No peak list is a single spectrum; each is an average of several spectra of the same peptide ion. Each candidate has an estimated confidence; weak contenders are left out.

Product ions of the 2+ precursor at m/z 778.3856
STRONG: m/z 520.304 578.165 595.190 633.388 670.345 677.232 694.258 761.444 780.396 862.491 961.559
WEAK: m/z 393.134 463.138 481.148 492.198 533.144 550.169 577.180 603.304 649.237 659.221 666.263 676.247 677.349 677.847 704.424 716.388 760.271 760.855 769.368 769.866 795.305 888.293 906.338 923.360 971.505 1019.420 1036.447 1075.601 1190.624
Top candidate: SDYDNVTGALPYLK
Estimated confidence: secure
Mods: none
Share of listed intensity explained: 82%
Residues whose order the peaks leave open: S1-D2, P11-K14
Annotation:
y4	520.304
y5	633.388
y6	704.424
y7	761.444
y8	862.491
y9	961.559
y10	1075.601
y11	1190.624
y12 2+	677.349
b4	481.148
b5	595.190
b6	694.258
b7	795.305
b9	923.360
b10	1036.447
b4-H2O	463.138
b5-H2O	577.180
b5-NH3	578.165
b6-H2O	676.247
b6-NH3	677.232
b9-NH3	906.338
b10-NH3	1019.420
a6	666.263
precursor-H2O 2+	769.368
precursor-NH3 2+	769.866
int. YDN	393.134
int. YDNV	492.198
y12 2+ 13C	677.847

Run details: The biological material was derived from Zea mays. Ion dissociation was performed by CID.